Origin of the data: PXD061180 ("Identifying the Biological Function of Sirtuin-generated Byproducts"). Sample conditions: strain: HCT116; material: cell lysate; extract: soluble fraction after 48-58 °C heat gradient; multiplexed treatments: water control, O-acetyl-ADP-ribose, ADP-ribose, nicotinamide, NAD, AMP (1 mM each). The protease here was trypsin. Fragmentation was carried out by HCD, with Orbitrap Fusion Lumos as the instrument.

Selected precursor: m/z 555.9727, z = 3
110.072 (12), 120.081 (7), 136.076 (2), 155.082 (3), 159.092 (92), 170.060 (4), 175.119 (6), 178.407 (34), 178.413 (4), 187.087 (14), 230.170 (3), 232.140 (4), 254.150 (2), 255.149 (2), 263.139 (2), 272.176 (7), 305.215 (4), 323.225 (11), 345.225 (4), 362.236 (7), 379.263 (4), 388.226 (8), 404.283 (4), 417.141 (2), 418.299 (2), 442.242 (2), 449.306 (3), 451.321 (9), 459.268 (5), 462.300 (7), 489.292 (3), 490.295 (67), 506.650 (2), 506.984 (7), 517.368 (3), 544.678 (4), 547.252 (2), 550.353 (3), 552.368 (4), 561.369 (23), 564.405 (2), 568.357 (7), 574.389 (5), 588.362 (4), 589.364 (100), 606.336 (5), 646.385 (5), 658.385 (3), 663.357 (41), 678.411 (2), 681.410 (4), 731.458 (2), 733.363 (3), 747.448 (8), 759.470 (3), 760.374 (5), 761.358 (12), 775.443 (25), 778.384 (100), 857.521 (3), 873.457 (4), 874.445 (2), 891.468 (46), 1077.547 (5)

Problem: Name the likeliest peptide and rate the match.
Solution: [+304.2071]-GQVWIN[+0.9840]GFNLGR (firm)

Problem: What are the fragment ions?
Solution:
- 175.119: y1 +R
- 232.140: y2 +G
- 345.225: y3 +L
- 459.268: y4 +N
- 606.336: y5 +F
- 663.357: y6 +G
- 778.384: y7 +N[+0.9840]
- 891.468: y8 +I
- 1077.547: y9 +W
- 362.236: b1 +[+304.2071]-G
- 490.295: b2 +Q
- 589.364: b3 +V
- 775.443: b4 +W
- 442.242: y4-NH3
- 761.358: y7-NH3
- 874.445: y8-NH3
- 462.300: a2
- 561.369: a3
- 747.448: a4
- 120.081: immonium F
- 159.092: immonium W
- 305.215: cleaved tag

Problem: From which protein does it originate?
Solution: Beta-galactosidase-1-like protein (GLB1L, Q6UWU2), residues 564 to 575; it is shared, with other genes numbering 1.

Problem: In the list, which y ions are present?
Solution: y1, y2, y3, y4, y5, y6, y7, y8 and y9.

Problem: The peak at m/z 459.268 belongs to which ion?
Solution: Identity of m/z 459.268: y4 - the last 4 residues (NLGR), charge 1+.